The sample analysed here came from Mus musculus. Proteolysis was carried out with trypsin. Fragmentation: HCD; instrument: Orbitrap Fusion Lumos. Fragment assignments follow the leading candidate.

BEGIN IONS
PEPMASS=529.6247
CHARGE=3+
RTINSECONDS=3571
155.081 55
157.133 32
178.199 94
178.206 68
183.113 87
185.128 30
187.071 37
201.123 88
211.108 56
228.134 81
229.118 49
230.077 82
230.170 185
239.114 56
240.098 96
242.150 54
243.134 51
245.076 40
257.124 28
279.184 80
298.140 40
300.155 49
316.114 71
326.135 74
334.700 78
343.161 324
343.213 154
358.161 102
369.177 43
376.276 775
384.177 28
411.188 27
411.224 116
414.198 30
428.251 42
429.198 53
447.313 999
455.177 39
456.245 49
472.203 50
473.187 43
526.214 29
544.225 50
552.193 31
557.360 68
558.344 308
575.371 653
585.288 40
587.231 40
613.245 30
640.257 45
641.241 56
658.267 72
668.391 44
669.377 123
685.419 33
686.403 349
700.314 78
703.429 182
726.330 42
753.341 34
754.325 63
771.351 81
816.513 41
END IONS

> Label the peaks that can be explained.
- 376.276: y(1)
- 447.313: y(2)
- 575.371: y(3)
- 703.429: y(4)
- 816.513: y(5)
- 228.134: b(2)
- 343.161: b(3)
- 456.245: b(4)
- 585.288: b(5)
- 700.314: b(6)
- 771.351: b(7)
- 557.360: y(3)-H2O
- 558.344: y(3)-NH3
- 685.419: y(4)-H2O
- 686.403: y(4)-NH3
- 211.108: b(2)-NH3
- 326.135: b(3)-NH3
- 753.341: b(7)-H2O
- 754.325: b(7)-NH3
- 428.251: a(4)
- 157.133: internal-AL-CO
- 185.128: internal-AL
- 187.071: internal-DA
- 201.123: internal-DL-CO
- 229.118: internal-DL
- 230.077: internal-ND
- 242.150: internal-LQ
- 243.134: internal-LE
- 245.076: internal-ED
- 257.124: internal-QQ
- 300.155: internal-DAL
- 316.114: internal-EDA
- 358.161: internal-DLE
- 429.198: internal-LEDA
- 472.203: internal-NDLE
- 473.187: internal-DLED
- 230.170: cleaved tag

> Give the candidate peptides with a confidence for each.
LNDLEDALQQAK(tmt) (prob. 0.99)

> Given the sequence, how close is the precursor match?
The m/z calculates to 529.6244, so the error is +0.5 ppm.

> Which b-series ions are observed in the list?
b2, b3, b4, b5, b6 and b7.

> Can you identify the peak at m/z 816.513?
It is y(5) at m/z 816.513: the last 5 residues (LQQAK), charge 1+.

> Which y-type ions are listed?
y1, y2, y3, y4 and y5.